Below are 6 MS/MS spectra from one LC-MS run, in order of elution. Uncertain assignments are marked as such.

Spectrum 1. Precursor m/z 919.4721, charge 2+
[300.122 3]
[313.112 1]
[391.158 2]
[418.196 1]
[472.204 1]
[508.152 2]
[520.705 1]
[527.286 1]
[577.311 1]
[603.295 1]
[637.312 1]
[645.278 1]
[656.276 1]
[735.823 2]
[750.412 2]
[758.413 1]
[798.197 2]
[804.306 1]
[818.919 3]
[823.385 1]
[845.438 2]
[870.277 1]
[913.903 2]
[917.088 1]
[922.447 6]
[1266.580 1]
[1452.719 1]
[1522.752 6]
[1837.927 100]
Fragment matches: 758.41 -> y7; 845.44 -> y8 +S; 1522.75 -> y15; 823.39 -> b8; 922.45 -> b9 +V; 1452.72 -> b15; 1837.93 -> precursor
Potential peptides:
1. TTLPDSAHVASASTIPNR, 0.90
Share of listed intensity explained: 78%

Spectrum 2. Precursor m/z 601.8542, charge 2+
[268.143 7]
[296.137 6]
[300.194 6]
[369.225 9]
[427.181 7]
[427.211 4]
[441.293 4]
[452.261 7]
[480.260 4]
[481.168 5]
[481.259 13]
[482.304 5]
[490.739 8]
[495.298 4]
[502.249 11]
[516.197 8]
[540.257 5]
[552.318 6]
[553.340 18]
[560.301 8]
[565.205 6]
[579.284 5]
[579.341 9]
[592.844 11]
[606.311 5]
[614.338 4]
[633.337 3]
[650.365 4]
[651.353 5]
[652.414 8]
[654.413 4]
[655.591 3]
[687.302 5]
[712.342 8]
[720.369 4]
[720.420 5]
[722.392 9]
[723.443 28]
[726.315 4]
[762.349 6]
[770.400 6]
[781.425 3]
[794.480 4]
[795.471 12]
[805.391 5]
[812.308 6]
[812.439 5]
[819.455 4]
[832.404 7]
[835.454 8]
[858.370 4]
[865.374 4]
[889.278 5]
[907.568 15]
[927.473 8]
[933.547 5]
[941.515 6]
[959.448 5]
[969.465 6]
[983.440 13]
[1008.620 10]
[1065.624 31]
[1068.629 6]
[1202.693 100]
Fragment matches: 482.30 -> y4; 553.34 -> y5 +A; 652.41 -> y6 +V; 723.44 -> y7 +A; 794.48 -> y8 +A; 907.57 -> y9 +L; 1008.62 -> y10 +T; 1065.62 -> y11 +G; 296.14 -> b3 +HGT; 480.26 -> b5 +LA; 650.37 -> b7 +AV; 268.14 -> a3; 452.26 -> a5; 592.84 -> precursor-H2O²⁺; 1202.69 -> precursor
Potential peptides:
1. HGTLAAVAPLPR, 0.99
Share of listed intensity explained: 46%

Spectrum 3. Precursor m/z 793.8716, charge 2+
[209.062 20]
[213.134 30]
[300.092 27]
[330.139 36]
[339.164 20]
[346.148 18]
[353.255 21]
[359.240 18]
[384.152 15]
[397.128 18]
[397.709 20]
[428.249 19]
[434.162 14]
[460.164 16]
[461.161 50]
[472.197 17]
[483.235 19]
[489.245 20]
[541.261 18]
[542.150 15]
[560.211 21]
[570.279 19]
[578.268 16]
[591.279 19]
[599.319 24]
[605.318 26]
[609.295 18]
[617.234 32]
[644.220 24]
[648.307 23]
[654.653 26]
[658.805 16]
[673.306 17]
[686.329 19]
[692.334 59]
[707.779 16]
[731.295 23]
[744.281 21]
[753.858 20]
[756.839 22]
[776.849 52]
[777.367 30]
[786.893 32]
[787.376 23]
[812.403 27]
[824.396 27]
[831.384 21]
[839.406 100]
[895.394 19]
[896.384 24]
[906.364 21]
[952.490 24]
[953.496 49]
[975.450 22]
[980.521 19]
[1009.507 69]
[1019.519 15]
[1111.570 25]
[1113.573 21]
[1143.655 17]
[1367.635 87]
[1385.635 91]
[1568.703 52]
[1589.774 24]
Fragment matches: 605.32 -> y5; 692.33 -> y6 +S; 839.41 -> y7 +F; 952.49 -> y8 +L; 1009.51 -> y9 +G; 1385.64 -> y12 +QM(+15.99)T; 330.14 -> b3 +SNQ; 895.39 -> b8; 1367.64 -> y12-H2O; 560.21 -> b5-H2O; 617.23 -> b6-H2O; 731.30 -> b7-NH3
Potential peptides:
1. SNQM(+15.99)TGLFSTIDEK, 0.99
Share of listed intensity explained: 33%

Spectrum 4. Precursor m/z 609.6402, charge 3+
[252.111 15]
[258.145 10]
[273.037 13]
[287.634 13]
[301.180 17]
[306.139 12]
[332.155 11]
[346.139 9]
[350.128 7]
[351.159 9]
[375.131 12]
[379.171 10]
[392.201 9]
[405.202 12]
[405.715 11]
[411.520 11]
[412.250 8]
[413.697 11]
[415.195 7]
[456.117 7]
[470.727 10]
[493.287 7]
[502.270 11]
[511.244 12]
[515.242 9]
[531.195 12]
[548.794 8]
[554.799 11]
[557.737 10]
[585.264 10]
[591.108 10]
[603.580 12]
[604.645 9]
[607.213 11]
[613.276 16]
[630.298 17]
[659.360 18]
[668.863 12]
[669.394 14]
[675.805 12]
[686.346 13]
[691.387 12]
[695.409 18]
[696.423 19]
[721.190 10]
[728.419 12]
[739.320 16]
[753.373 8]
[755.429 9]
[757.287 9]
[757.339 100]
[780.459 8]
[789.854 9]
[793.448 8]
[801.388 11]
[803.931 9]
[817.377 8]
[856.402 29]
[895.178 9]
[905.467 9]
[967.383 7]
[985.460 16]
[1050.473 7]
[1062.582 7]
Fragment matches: 695.41 -> y6; 757.34 -> b7; 379.17 -> b7²⁺; 856.40 -> b8 +V; 739.32 -> b7-H2O; 557.74 -> b10-H2O²⁺
Potential peptides:
1. RPVSSDDVEM(+15.99)AINHIK, 0.90
Share of listed intensity explained: 23%

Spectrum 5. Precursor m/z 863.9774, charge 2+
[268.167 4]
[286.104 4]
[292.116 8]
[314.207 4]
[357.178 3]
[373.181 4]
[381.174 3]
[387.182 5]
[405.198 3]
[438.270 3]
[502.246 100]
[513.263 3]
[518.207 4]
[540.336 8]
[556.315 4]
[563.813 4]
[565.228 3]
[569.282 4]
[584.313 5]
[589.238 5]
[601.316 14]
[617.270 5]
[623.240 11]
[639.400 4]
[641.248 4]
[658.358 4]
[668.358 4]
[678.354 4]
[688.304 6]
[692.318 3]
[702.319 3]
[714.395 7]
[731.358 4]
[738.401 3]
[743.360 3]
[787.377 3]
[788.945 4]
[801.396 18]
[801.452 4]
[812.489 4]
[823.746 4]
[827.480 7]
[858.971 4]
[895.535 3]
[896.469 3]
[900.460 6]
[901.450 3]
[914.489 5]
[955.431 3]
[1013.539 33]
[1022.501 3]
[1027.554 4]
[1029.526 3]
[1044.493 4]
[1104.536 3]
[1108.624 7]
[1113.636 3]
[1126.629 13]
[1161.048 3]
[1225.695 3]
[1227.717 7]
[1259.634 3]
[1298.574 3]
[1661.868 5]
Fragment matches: 292.12 -> y3 +TGD; 405.20 -> y4 +L; 502.25 -> y5 +P; 601.32 -> y6 +V; 714.40 -> y7 +L; 827.48 -> y8 +L; 801.40 -> b8; 900.46 -> b9 +V; 1013.54 -> b10 +L; 1126.63 -> b11 +L; 1225.70 -> b12 +V; 387.18 -> y4-H2O; 569.28 -> b6-H2O; 668.36 -> b7-H2O; 1108.62 -> b11-H2O
Potential peptides:
1. VIASSEVDVLLVPLTGD, 0.90
Share of listed intensity explained: 54%

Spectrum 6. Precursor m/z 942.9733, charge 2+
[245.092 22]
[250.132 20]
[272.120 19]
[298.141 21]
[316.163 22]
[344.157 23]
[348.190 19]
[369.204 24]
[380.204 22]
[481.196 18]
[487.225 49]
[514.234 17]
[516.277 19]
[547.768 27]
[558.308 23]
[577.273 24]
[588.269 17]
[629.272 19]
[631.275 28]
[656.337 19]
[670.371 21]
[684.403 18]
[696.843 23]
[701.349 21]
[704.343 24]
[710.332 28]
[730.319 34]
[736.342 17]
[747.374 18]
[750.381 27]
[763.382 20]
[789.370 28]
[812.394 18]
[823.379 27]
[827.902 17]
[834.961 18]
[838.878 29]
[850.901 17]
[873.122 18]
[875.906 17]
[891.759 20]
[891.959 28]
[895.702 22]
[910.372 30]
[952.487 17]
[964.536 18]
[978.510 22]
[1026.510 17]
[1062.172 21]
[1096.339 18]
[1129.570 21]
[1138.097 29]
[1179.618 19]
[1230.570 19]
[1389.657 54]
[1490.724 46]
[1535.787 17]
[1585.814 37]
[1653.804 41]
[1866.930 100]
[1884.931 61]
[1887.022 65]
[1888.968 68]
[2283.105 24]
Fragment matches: 348.19 -> b3 +SIF; 516.28 -> b5 +PA; 1653.80 -> b15; 1026.51 -> b10-H2O; 1389.66 -> b13-H2O; 1884.93 -> precursor
Potential peptides:
1. SIFPATELANDFTVFNV, 0.60

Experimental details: The sample was taken from Escherichia coli. Sample details: run type: fraction series; extract: tryptic digest, SCX StageTip fractionation; fraction: SCX fraction 1. Proteins were proteolysed with trypsin. These spectra were measured on timsTOF Pro.